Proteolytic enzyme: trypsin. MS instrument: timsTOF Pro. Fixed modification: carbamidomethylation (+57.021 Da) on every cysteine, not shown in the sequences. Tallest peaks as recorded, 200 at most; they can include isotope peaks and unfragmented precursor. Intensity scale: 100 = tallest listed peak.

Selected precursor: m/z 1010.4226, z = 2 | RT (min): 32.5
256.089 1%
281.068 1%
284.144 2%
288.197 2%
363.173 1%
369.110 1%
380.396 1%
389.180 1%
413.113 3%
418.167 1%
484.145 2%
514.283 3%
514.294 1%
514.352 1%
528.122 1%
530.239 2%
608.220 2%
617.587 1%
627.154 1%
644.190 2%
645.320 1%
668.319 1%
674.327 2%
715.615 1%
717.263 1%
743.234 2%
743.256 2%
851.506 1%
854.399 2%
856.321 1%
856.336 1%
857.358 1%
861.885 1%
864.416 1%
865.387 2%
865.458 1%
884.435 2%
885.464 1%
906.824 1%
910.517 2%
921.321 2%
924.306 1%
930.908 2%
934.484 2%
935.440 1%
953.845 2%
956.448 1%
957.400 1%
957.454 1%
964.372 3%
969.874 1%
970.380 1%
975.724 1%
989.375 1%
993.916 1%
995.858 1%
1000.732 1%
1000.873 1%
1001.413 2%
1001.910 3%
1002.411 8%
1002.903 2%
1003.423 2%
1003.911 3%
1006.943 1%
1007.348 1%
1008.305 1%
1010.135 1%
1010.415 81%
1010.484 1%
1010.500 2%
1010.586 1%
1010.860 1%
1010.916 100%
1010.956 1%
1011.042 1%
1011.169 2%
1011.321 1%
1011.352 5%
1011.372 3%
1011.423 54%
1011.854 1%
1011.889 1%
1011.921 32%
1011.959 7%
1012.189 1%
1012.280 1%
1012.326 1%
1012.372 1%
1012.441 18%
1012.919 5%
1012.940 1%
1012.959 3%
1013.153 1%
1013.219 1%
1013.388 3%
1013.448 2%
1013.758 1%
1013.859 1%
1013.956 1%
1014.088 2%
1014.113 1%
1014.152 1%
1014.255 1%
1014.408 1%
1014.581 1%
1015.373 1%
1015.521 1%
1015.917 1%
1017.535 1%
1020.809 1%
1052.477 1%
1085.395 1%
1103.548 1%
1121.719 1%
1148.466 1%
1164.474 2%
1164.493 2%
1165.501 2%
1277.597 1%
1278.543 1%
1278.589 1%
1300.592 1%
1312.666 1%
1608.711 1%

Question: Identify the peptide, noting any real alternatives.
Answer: CHDCAVINDFNCPEIR - 0.99

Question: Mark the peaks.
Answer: prec++ = 1010.42; prec-NH3++ = 1001.91; prec-H2O++ = 1001.41; b6+ = 743.26; y2+ = 288.20; b5+ = 644.19; y5+ = 674.33; y9+ = 1164.49; y9+ isotope = 1165.50; b10-NH3++ = 608.22; y14++ = 861.89; b9+ = 1085.40; b7+ = 856.34; y4+ = 514.29; y10+ = 1277.60; y7+ = 935.44; y10+ isotope = 1278.59

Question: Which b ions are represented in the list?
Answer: b5, b6, b7 and b9.

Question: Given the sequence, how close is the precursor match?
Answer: The theoretical value, m/z 1010.4271, yields a relative error of -4.5 ppm.

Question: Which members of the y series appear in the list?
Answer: y2, y4, y5, y7, y9, y10 and y14.

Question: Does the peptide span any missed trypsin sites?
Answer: No site was missed.